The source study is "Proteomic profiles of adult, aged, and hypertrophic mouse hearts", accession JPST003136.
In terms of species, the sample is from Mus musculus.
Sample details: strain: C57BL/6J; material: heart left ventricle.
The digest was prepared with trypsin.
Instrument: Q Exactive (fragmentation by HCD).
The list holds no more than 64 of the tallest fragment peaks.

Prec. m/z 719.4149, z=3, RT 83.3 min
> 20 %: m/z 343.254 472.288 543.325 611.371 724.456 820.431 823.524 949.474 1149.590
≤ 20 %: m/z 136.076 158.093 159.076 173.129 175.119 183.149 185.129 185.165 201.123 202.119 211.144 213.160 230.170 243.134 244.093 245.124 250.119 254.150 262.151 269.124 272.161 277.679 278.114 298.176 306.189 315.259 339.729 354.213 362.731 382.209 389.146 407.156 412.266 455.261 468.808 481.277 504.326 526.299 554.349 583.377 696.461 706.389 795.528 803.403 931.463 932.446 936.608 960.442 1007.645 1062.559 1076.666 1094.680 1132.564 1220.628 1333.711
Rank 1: (tmt)-LPNGLVIASLENYAPLSR (prob. 99%)
Theoretical neutral mass: 2155.2204 Da; Mass error: +1.1 ppm; Matched intensity: 92%; Backbone bonds with an ion: 15 of 17; Protein: Cytochrome b-c1 complex subunit 2, mitochondrial (Uqcrc2, Q9DB77); Location: 43-60; Protein's organism: Mus musculus
Labelled peaks: 175.12 y1 +R | 262.15 y2 +S | 472.29 y4 +PL | 543.33 y5 +A | 706.39 y6 +Y | 820.43 y7 +N | 949.47 y8 +E | 1062.56 y9 +L | 1149.59 y10 +S | 1220.63 y11 +A | 1333.71 y12 +I | 343.25 b1 +(tmt)-L | 554.35 b3 +PN | 611.37 b4 +G | 724.46 b5 +L | 823.52 b6 +V | 936.61 b7 +I | 1007.65 b8 +A | 1094.68 b9 +S | 158.09 y1-NH3 | 245.12 y2-NH3 | 455.26 y4-NH3 | 526.30 y5-NH3 | 803.40 y7-NH3 | 931.46 y8-H2O | 932.45 y8-NH3 | 1132.56 y10-NH3 | 1076.67 b9-H2O | 315.26 a1 | 583.38 a4 | 696.46 a5 | 795.53 a6 | 159.08 int. AS | 173.13 int. SL-CO | 183.15 int. PL-CO | 185.13 int. IA | 185.17 int. LV-CO | 201.12 int. SL | 211.14 int. PL | 213.16 int. LV | 243.13 int. LE | 244.09 int. EN | 250.12 int. NY-CO | 254.15 int. IAS-H2O | 269.12 int. PNG | 272.16 int. IAS | 278.11 int. NY | 298.18 int. PLS | 382.21 int. PNGL | 389.15 int. ENY-H2O | 407.16 int. ENY | 481.28 int. PNGLV | 136.08 imm Y | 230.17 whole tag